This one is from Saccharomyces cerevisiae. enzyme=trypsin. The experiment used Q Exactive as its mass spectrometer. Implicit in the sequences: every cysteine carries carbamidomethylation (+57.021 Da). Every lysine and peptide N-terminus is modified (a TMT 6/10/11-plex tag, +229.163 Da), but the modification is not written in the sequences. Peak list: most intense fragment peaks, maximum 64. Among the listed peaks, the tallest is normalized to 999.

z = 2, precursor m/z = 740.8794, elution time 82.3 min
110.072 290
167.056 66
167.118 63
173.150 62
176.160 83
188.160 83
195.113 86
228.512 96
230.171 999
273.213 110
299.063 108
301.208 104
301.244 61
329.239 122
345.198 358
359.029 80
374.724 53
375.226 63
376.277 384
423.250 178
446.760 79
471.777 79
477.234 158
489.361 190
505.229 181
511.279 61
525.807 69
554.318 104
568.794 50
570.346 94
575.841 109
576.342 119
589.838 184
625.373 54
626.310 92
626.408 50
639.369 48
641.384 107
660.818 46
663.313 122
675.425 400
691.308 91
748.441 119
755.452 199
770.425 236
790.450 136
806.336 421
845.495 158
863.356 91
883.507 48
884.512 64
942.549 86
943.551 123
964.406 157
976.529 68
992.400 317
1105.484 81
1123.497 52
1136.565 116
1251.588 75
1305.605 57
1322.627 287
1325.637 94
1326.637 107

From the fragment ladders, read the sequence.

For the precursor at m/z 740.8794 in charge state 2+, the neutral mass is 1479.744 Da.

y-ion ladder, read starting at the C-terminus, from H2O plus a proton (19.018):
y1 376.277: +357.259 = K(+229.16)
y2 489.361: +113.084 = L/I
y? 675.425: +186.064 = a gap that could be W, or A + D, or E + G
y? 790.450: +115.025 = D
y? 976.529: +186.079 = W
y? 1136.565: +160.036 = C(+57.02)
Step from the final y ion to the whole peptide (MH+): 344.19 = D with the terminal +229.16

b ions read from the N-terminal end; the starting point is a proton (1.007):
b1 345.198: +344.191 = D with the terminal +229.16
b2 505.229: +160.031 = C(+57.02)
b3 691.308: +186.079 = W
b4 806.336: +115.028 = D
b5 863.356: +57.020 = G
b6 992.400: +129.044 = E
b7 1105.484: +113.084 = L/I
Step from the last b ion to MH+ less water: 357.26 = K(+229.16)

We match the spectrum to DCWDGELK, calculated mass 1479.743 Da. These steps cannot tell L from I.

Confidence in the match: secure
Peak assignments:
m/z 230.171: tag ion
m/z 806.336: b4
m/z 675.425: y4
m/z 376.277: y1
m/z 345.198: b1
m/z 992.400: b6
m/z 489.361: y2
m/z 505.229: b2
m/z 477.234: a2
m/z 964.406: a6
m/z 790.450: y5
m/z 663.313: a3
m/z 1136.565: y7
m/z 863.356: b5
m/z 691.308: b3
m/z 1105.484: b7
m/z 976.529: y6